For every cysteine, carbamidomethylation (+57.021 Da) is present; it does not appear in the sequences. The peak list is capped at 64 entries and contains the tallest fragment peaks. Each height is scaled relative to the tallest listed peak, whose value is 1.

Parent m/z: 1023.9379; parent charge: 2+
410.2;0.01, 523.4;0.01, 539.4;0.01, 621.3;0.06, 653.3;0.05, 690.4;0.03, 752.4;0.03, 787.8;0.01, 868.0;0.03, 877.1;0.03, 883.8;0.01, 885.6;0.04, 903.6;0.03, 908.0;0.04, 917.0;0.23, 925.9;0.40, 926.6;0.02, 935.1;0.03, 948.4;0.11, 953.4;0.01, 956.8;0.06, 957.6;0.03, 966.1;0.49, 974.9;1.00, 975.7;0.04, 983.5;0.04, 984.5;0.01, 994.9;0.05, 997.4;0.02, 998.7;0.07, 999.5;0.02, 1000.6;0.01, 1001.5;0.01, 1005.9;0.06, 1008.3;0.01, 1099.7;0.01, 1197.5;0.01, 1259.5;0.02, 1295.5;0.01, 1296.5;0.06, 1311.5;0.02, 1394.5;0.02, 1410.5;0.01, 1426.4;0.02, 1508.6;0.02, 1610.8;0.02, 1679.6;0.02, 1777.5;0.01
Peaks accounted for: [(974.9, "parent-H3PO4++"), (948.4, "y9"), (621.3, "b5"), (1296.5, "b12-H3PO4"), (653.3, "y6"), (752.4, "y7"), (690.4, "b6-H3PO4"), (1508.6, "b13"), (1394.5, "b12"), (1197.5, "b11-H3PO4"), (523.4, "b5-H3PO4"), (1410.5, "b13-H3PO4"), (410.2, "b4-H3PO4"), (1295.5, "b11")]
Peptide: RLS[Phospho]ALS[Phospho]GSS[Phospho]PVVNFGTSK
Certainty: more likely than not
Competing matches: RLS[Phospho]ALS[Phospho]GS[Phospho]SPVVNFGTSK [less likely]; RLS[Phospho]ALSGS[Phospho]S[Phospho]PVVNFGTSK [less likely]
The site of the modification is ambiguous.
Neutral mass: 2045.861 Da

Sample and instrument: The sample derives from Arabidopsis thaliana. Phosphoproteome analysis of Arabidopsis guard cell protoplasts from wild type and phot1-5 phot2-1 mutant, kept under red light with or without a blue light pulse. The aim is to find which H+-ATPase sites are phosphorylated in response to blue light in a phototropin-dependent way. The protease here was trypsin. The spectra were recorded on LTQ Orbitrap. The fragment scans are low resolution (about ±0.5 m/z).